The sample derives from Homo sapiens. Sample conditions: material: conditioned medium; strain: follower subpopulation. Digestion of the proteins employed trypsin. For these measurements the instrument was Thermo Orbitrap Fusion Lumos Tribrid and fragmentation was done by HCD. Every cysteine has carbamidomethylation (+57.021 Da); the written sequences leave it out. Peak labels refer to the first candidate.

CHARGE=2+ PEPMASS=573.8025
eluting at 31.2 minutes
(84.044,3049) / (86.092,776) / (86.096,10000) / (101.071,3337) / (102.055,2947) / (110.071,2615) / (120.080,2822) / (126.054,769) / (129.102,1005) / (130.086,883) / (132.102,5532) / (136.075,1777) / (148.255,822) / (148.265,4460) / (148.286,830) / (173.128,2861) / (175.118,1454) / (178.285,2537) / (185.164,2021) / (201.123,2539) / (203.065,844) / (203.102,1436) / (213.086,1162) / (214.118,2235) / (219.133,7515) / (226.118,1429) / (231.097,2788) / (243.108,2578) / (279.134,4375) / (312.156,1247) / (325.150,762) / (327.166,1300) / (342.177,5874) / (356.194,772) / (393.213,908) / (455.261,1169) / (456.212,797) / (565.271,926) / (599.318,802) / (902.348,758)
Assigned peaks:
- immonium E-H2O, 84.044
- immonium L/I, 86.096
- immonium Q, 101.071
- immonium E, 102.055
- y1, 132.102
- y2-H2O, 201.123
- b2, 214.118
- y2, 219.133
- b3-NH3, 325.150
- b3, 342.177
- NQI internal, 356.194
- b4, 455.261
- b6, 599.318
Leading candidate: VNQIGSVTESI
Confidence: uncertain
Next best: VNQIGSVTESL, uncertain
Measured neutral mass: 1145.590 Da